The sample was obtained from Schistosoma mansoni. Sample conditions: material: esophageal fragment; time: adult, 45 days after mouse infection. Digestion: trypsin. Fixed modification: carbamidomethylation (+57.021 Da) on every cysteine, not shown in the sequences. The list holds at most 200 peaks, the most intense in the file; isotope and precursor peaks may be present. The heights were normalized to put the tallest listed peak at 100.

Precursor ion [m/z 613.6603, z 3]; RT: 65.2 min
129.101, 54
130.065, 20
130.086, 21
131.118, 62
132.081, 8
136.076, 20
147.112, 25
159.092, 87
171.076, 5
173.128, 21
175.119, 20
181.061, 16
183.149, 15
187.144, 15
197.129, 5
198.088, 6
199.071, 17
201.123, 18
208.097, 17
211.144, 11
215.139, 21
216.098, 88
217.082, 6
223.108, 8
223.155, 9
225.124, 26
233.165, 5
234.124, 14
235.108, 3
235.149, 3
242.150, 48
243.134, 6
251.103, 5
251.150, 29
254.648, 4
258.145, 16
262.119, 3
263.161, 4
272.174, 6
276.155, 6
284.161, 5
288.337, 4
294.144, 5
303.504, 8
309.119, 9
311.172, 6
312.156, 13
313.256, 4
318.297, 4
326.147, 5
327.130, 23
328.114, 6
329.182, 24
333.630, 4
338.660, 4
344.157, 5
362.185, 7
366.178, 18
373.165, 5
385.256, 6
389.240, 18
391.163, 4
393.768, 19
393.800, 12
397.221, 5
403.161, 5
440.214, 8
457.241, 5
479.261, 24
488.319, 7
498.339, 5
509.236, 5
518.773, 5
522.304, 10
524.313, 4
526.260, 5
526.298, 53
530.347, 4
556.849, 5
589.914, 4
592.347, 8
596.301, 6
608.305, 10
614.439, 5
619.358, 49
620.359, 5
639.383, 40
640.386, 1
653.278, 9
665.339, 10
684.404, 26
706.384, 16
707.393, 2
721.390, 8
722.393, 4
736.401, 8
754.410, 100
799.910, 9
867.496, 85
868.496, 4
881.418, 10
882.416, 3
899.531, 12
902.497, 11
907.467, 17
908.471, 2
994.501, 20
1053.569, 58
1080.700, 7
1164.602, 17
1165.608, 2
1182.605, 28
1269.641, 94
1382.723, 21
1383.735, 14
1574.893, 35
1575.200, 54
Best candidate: LQSQLSEWLDLHLEK - 0.99
PTMs: none
Formula: C83H131N21O26
Calculated mass: 1837.9574 Da
Cleavages seen: 13 of 14
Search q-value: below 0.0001
Protein: Mitochondrial proton/calcium exchanger protein (A0A5K4F3M2)
Residues whose order the peaks leave open: L1-Q2
Interpreted peaks:
ion	m/z
y1	147.112
y2	276.155
y3	389.240
y4	526.298
y5	639.383
y6	754.410
y7	867.496
y8	1053.569
y9	1182.605
y10	1269.641
y11	1382.723
b2	242.150
b3	329.182
b4	457.241
y1-H2O	129.101
y1-NH3	130.086
y2-H2O	258.145
y4-H2O++	254.648
y6-H2O	736.401
y8-NH3++	518.773
y9-H2O	1164.602
b2-NH3	225.124
b3-H2O	311.172
b3-NH3	312.156
b4-NH3	440.214
int LS-CO	173.128
int QS-H2O	198.088
int SE-H2O	199.071
int LS	201.123
int LE-CO	215.139
int QS	216.098
int SE	217.082
int LH-CO	223.155
int LE	243.134
int LH	251.150
int QSQ-H2O	326.147
int QSQ	344.157
int DLH	366.178
int SEW	403.161
int LDLH	479.261
imm W	159.092
y5 iso1	640.386
y7 iso1	868.496
y9-H2O iso1	1165.608
y11 iso1	1383.735